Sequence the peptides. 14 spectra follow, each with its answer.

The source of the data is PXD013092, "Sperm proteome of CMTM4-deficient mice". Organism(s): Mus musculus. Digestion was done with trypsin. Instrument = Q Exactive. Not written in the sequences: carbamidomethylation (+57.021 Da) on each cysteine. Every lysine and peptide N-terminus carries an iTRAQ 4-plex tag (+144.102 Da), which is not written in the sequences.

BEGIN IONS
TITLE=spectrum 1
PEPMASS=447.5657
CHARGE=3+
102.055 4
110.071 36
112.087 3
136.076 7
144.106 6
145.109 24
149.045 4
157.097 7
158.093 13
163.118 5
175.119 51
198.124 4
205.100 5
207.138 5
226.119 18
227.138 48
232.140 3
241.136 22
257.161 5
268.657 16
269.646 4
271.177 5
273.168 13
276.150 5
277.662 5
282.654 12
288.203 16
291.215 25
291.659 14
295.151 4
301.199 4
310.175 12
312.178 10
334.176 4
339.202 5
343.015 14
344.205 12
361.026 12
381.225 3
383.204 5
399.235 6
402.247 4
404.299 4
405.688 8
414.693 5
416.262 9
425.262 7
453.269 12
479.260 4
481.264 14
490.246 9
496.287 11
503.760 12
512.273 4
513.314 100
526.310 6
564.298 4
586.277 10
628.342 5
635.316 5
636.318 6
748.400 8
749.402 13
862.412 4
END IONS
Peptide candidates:
- QAHTMDPQLR (near certain, 99%)
Elemental formula: C53[13C]3H93N18[15N]O17S | Matched intensity: 59% | Bonds covered: 9 of 9 | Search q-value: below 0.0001 | Protein's organism: Mus musculus | Order not fixed by the main ion series: none
Fragment matches: immonium H = 110.071, immonium R-NH3 = 112.087, whole tag = 145.109, y1-NH3 = 158.093, y1 = 175.119, int PQ-CO = 198.124, int PQ = 226.119, b3++ = 241.136, y4++ = 257.161, y2-NH3 = 271.177, b1 = 273.168, b4-H2O++ = 282.654, y2 = 288.203, b4++ = 291.659, int PQL = 339.202, b2 = 344.205, y3-NH3 = 399.235, b6-H2O++ = 405.688, b6++ = 414.693, y3 = 416.262, a3 = 453.269, b3 = 481.264, y8-H2O++ = 490.246, y4-NH3 = 496.287, y4 = 513.314, b4-H2O = 564.298, y5 = 628.342

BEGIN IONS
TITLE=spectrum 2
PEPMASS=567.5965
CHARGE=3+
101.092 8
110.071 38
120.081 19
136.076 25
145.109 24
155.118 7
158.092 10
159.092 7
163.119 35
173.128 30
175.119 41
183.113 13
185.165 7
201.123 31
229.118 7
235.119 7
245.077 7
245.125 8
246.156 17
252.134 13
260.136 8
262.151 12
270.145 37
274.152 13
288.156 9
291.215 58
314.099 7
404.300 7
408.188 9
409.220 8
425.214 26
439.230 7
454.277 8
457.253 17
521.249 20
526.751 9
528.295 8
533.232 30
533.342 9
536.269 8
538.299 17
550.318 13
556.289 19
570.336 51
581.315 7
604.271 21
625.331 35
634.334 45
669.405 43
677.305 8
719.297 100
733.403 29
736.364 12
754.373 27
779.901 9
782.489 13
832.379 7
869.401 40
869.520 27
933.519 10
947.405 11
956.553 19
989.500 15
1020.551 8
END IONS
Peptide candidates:
- NGSEADIDESLYSR isolated at M+1 (very likely, 90%)
Elemental formula: C67[13C]3H110N19[15N]O29 | Matched intensity: 23% | Bonds covered: 7 of 13 | Order not fixed by the main ion series: N1-I7
Fragment matches: immonium Y = 136.076, whole tag = 145.109, y1-NH3 = 158.092, y1 = 175.119, y2-NH3 = 245.125, y2 = 262.151, y3-NH3 = 408.188, y3 = 425.214, y4 = 538.299, y5 = 625.331, y6-H2O = 736.364, y6 = 754.373, y7 = 869.401

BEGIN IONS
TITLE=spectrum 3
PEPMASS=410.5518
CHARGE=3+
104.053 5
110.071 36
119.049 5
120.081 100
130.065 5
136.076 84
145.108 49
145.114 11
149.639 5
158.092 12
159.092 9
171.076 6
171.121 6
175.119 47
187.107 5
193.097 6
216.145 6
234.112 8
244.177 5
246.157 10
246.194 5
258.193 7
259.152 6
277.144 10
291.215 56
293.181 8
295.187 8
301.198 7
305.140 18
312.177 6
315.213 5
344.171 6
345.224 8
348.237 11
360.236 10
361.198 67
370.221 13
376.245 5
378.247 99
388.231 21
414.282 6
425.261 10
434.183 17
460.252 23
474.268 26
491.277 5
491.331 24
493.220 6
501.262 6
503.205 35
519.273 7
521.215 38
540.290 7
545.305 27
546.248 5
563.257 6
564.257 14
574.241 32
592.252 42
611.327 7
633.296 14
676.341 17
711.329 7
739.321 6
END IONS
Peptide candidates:
- CESAFLSK (near certain, 99%)
Elemental formula: C48[13C]6H88N12[15N]2O16S | Matched intensity: 48% | Bonds covered: 7 of 7 | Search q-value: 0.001 | Protein's organism: Mus musculus | Order not fixed by the main ion series: none
Fragment matches: immonium F = 120.081, whole tag = 145.108, a1 = 277.144, y1 = 291.215, b1 = 305.140, y2-H2O = 360.236, y2 = 378.247, b2 = 434.183, y3 = 491.331, a3 = 493.220, b3-H2O = 503.205, b3 = 521.215, a4 = 564.257, b4-H2O = 574.241, b4 = 592.252, a5 = 711.329, b5 = 739.321

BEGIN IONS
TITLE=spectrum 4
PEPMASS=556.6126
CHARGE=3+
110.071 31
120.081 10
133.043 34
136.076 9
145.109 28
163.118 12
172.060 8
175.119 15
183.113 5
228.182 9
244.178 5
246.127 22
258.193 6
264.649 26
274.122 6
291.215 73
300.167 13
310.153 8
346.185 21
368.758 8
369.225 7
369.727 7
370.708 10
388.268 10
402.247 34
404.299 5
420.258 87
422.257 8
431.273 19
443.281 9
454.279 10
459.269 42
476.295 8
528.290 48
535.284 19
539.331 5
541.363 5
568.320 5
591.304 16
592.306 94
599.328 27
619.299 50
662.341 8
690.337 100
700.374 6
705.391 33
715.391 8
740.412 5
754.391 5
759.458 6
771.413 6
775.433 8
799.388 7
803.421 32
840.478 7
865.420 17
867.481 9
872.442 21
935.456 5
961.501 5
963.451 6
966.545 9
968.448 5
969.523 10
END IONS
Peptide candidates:
- SNLCALCIGDEK (near certain, 99%)
Elemental formula: C63[13C]6H118N18[15N]2O23S2 | Matched intensity: 63% | Bonds covered: 10 of 11 | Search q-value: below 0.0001 | Protein's organism: Mus musculus | Order not fixed by the main ion series: S1-N2
Fragment matches: immonium C(cam) = 133.043, whole tag = 145.109, int LC-CO = 246.127, int LC = 274.122, y1 = 291.215, b2 = 346.185, y2-H2O = 402.247, y2 = 420.258, a3 = 431.273, b3 = 459.269, y3 = 535.284, a4 = 591.304, y4 = 592.306, b4 = 619.299, a5 = 662.341, b5 = 690.337, y5 = 705.391, b6 = 803.421, y6 = 865.420, a7 = 935.456, b7 = 963.451

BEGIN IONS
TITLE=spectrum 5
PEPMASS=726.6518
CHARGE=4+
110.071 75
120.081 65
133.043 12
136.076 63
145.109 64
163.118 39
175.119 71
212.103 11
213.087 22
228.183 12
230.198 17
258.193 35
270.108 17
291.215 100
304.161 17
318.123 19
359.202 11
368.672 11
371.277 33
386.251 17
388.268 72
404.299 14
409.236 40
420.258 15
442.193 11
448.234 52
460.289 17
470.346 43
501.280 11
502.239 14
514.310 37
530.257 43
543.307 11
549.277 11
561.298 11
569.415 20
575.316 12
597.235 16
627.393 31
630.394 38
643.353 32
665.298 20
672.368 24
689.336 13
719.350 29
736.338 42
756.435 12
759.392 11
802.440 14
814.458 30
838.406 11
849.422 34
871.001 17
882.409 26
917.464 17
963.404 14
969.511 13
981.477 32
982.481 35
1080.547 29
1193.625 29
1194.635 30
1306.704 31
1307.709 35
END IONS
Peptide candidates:
- KVTSVVFHPSQELVFSASPDATIR (very likely, 90%)
Elemental formula: C126[13C]6H211N33[15N]2O38 | Matched intensity: 23% | Bonds covered: 7 of 23 | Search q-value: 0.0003 | Protein's organism: Mus musculus | Order not fixed by the main ion series: K1-E12, V14-F15, S16-S18, A21-I23
Fragment matches: immonium H = 110.071, immonium F = 120.081, whole tag = 145.109, y1 = 175.119, int PSQE = 442.193, y4 = 460.289, b12+++ = 543.307, y5 = 575.316, y6 = 672.368, b12++ = 814.458, b13++ = 871.001, y9 = 917.464

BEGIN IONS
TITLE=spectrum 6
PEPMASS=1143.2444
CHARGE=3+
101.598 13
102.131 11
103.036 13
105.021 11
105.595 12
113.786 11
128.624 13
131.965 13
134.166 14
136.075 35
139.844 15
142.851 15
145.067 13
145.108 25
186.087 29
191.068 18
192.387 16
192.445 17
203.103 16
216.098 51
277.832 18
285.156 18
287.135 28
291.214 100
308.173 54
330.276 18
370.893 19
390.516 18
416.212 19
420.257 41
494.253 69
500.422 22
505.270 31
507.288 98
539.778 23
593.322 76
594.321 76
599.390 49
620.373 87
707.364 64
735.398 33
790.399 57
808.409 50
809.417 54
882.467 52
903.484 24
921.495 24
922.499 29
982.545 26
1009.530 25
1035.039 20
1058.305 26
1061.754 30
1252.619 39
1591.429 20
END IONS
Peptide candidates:
- YWVNTLSSSSLLTNADYTTGQVFDLSEK (very likely, 90%)
Elemental formula: C148[13C]6H235N35[15N]2O51 | Matched intensity: 58% | Bonds covered: 12 of 27 | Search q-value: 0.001 | Protein's organism: Mus musculus | Order not fixed by the main ion series: S7-V22
Fragment matches: immonium Y = 136.075, whole tag = 145.108, int NA = 186.087, int TT = 203.103, int NT = 216.098, int GQV = 285.156, int TNA = 287.135, y1 = 291.214, b1 = 308.173, int NTLS = 416.212, y2 = 420.257, b2 = 494.253, y3 = 507.288, b3 = 593.322, y4 = 620.373, b4 = 707.364, y5 = 735.398, b5-H2O = 790.399, b5 = 808.409, y6 = 882.467, b6-H2O = 903.484, b6 = 921.495

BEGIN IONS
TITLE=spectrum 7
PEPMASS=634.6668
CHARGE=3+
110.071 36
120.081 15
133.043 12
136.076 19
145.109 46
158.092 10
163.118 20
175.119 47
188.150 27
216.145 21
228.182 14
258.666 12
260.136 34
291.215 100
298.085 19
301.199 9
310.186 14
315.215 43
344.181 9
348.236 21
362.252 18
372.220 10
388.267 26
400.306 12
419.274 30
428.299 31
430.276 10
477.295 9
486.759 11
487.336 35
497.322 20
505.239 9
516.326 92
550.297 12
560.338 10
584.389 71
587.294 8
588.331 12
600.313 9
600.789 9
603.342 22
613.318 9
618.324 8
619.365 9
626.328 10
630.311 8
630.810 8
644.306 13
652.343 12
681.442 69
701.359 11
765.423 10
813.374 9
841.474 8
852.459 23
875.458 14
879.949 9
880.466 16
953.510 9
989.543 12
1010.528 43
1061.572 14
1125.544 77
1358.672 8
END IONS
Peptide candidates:
- DNWNRPICSVPGAK (near certain, 99%)
Elemental formula: C77[13C]6H132N24[15N]2O23S | Matched intensity: 27% | Bonds covered: 7 of 13 | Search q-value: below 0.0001 | Protein's organism: Mus musculus | Order not fixed by the main ion series: N2-C8
Fragment matches: immonium C(cam) = 133.043, whole tag = 145.109, y4++ = 258.666, b1 = 260.136, y1 = 291.215, y2 = 362.252, y3 = 419.274, y4 = 516.326, b8++ = 600.789, b9++ = 644.306, b5-NH3 = 813.374

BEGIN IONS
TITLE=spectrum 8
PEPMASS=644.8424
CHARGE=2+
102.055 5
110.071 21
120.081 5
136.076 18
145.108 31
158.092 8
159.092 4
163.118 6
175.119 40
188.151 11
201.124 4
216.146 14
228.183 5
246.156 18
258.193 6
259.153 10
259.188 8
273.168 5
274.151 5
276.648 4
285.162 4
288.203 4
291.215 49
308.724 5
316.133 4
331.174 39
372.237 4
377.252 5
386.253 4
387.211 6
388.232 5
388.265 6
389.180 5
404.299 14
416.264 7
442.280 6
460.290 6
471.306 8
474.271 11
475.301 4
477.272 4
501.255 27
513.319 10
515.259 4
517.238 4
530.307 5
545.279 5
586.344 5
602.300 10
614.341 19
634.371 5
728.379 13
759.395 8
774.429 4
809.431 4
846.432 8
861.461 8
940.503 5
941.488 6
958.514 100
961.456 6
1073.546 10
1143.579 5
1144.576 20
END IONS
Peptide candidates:
- ADPSMLQNLR (near certain, 99%)
Elemental formula: C51[13C]3H93N16[15N]O17S | Matched intensity: 40% | Bonds covered: 7 of 9 | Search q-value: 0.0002 | Protein's organism: Mus musculus | Order not fixed by the main ion series: M5-L6, Q7-N8
Fragment matches: whole tag = 145.108, y1-NH3 = 158.092, y1 = 175.119, a1 = 188.151, b1 = 216.146, y2 = 288.203, int PSM = 316.133, b2 = 331.174, b4 = 515.259, y4 = 530.307, y6 = 774.429, y7 = 861.461, y8-H2O = 940.503, y8-NH3 = 941.488, y8 = 958.514, y9 = 1073.546

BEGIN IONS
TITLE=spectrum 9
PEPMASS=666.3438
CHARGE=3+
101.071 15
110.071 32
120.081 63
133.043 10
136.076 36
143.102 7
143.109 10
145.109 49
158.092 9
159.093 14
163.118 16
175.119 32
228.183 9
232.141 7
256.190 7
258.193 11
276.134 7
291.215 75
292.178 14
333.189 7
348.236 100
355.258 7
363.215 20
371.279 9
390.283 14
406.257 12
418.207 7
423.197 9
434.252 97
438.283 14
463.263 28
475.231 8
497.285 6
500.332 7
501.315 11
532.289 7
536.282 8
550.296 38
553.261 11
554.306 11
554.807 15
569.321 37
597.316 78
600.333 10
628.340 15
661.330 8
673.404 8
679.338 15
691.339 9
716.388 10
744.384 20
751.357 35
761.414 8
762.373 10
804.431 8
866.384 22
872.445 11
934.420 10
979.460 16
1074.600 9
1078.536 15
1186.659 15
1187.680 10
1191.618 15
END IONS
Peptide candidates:
- ILCCISCNSNIQVK (very likely, 90%)
Elemental formula: C77[13C]6H145N23[15N]2O25S3 | Matched intensity: 17% | Bonds covered: 6 of 13 | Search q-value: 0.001 | Protein's organism: Mus musculus | Order not fixed by the main ion series: S6-Q12
Fragment matches: immonium Q = 101.071, immonium C(cam) = 133.043, whole tag = 145.109, b1 = 258.193, y1 = 291.215, b2 = 371.279, y2 = 390.283, y3-H2O = 500.332, y3-NH3 = 501.315, b4 = 691.339, b5 = 804.431

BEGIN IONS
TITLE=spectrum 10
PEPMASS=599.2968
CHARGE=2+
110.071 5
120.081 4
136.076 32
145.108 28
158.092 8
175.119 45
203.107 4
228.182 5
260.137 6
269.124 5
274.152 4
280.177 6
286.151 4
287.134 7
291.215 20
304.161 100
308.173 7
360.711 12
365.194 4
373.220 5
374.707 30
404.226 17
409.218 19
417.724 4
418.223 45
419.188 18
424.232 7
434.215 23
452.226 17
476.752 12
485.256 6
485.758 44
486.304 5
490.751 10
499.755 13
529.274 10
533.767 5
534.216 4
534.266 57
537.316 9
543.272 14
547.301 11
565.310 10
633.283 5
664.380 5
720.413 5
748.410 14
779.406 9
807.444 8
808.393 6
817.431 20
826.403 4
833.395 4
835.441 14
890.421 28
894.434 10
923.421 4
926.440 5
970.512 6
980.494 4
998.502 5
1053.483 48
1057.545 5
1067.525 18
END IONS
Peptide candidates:
- YGSIVDDER (near certain, 99%)
Elemental formula: C48[13C]3H80N13[15N]O19 | Matched intensity: 43% | Bonds covered: 8 of 8 | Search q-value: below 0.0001 | Protein's organism: Mus musculus | Order not fixed by the main ion series: none
Fragment matches: immonium Y = 136.076, whole tag = 145.108, y1-NH3 = 158.092, y1 = 175.119, a1 = 280.177, y2-H2O = 286.151, y2-NH3 = 287.134, y2 = 304.161, b1 = 308.173, b2 = 365.194, y3 = 419.188, a3 = 424.232, b3-H2O = 434.215, b3 = 452.226, y4 = 534.216, a4 = 537.316, b4-H2O = 547.301, b4 = 565.310, y5 = 633.283, b5 = 664.380, b6 = 779.406, y7 = 833.395, y8 = 890.421, b7 = 894.434

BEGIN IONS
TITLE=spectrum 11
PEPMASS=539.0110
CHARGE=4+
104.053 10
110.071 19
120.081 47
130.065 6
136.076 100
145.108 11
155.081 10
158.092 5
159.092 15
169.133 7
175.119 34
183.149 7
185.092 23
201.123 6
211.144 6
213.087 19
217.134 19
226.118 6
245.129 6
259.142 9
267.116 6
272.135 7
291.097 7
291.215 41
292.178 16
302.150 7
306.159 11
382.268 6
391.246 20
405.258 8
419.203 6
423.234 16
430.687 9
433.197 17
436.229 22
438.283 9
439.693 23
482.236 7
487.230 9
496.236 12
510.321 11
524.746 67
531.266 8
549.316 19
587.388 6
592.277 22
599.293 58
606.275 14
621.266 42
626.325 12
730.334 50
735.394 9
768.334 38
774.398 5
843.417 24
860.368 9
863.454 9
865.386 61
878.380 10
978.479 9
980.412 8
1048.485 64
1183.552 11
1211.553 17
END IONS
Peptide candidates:
- RDDMESLGYVLMYFNR (near certain, 99%)
Elemental formula: C92[13C]3H145N24[15N]O28S2 | Matched intensity: 52% | Bonds covered: 10 of 15 | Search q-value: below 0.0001 | Protein's organism: Mus musculus | Order not fixed by the main ion series: R1-D3, M4-S6, F14-N15
Fragment matches: immonium M = 104.053, immonium F = 120.081, immonium Y = 136.076, whole tag = 145.108, y1-NH3 = 158.092, y1 = 175.119, int SL = 201.123, y2-NH3 = 272.135, y3-NH3 = 419.203, b6-H2O++ = 430.687, y3 = 436.229, b6++ = 439.693, b7-H2O++ = 487.230, b7++ = 496.236, b8++ = 524.746, b3 = 531.266, y4 = 599.293, b9++ = 606.275, y5 = 730.334, y6 = 843.417, b6-H2O = 860.368, b6 = 878.380, b8 = 1048.485, a9 = 1183.552, b9 = 1211.553

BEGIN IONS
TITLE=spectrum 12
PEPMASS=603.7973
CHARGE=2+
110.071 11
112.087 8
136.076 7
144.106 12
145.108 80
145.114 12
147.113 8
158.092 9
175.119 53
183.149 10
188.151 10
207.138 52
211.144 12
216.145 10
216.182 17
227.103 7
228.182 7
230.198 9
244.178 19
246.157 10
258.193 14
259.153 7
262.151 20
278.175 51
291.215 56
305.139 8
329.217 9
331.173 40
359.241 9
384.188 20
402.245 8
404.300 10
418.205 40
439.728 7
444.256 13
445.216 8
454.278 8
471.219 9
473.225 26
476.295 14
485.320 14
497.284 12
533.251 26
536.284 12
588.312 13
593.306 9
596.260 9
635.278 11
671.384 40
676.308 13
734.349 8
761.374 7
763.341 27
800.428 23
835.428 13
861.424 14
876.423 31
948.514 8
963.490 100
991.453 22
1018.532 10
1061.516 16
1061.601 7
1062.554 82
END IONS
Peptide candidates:
- ADLSGMSPER (near certain, 99%)
Elemental formula: C46[13C]3H83N14[15N]O18S | Matched intensity: 28% | Bonds covered: 6 of 9 | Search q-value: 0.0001 | Protein's organism: Mus musculus | Order not fixed by the main ion series: M6-E9
Fragment matches: immonium R-NH3 = 112.087, whole tag = 145.108, y1-NH3 = 158.092, y1 = 175.119, a1 = 188.151, b1 = 216.145, b2 = 331.173, y3-NH3 = 384.188, b3 = 444.256, y4-NH3 = 471.219, b5 = 588.312, y6 = 676.308, y7 = 763.341, y8 = 876.423, y9 = 991.453

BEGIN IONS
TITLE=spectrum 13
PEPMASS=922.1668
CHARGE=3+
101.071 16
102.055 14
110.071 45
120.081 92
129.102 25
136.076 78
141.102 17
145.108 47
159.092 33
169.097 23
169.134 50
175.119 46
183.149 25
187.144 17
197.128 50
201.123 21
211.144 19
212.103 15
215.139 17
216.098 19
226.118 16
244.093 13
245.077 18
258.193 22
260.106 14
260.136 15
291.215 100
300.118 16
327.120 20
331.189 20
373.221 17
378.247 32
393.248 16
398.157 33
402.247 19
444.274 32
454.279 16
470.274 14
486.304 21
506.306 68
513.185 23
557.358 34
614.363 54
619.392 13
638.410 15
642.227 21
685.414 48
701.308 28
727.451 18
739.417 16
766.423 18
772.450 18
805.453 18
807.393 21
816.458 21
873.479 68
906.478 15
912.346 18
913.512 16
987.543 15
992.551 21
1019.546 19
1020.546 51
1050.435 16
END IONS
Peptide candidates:
- WILQMGFPVITVNTNTGEISQK (near certain, 99%)
Elemental formula: C120[13C]6H202N30[15N]2O35S | Matched intensity: 40% | Bonds covered: 11 of 21 | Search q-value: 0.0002 | Protein's organism: Mus musculus | Order not fixed by the main ion series: P8-T16, G17-E18, S20-Q21
Fragment matches: immonium Q = 101.071, immonium E = 102.055, immonium F = 120.081, whole tag = 145.108, immonium W = 159.092, y1 = 291.215, b1 = 331.189, y2-NH3 = 402.247, b2 = 444.274, y3 = 506.306, b3 = 557.358, y4 = 619.392, b4 = 685.414, y6 = 805.453, b5 = 816.458, b6 = 873.479, a7 = 992.551, b7 = 1020.546

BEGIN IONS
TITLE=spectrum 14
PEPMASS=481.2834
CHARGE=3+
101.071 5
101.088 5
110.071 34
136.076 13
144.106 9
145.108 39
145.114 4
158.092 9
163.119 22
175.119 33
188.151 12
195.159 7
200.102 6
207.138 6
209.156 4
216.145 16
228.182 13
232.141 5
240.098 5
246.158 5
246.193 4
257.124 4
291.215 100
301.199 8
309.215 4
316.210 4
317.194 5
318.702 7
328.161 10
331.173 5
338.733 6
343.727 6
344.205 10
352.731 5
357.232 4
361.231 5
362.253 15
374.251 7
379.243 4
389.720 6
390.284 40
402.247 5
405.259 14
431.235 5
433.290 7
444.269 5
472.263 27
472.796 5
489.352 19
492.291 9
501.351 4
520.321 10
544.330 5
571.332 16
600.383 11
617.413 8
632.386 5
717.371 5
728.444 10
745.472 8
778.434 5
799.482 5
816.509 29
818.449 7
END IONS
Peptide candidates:
- KLSSAM[+15.9949]SAAK (near certain, 99%)
Elemental formula: C53[13C]9H112N15[15N]3O18S | Matched intensity: 27% | Bonds covered: 7 of 9 | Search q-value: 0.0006 | Protein's organism: Mus musculus | Order not fixed by the main ion series: L2-S3, A5-M6
Fragment matches: whole tag = 145.108, b1++ = 209.156, y1 = 291.215, b3++ = 309.215, b4-H2O++ = 343.727, b4++ = 352.731, y2 = 362.253, b5-H2O++ = 379.243, y3 = 433.290, y4 = 520.321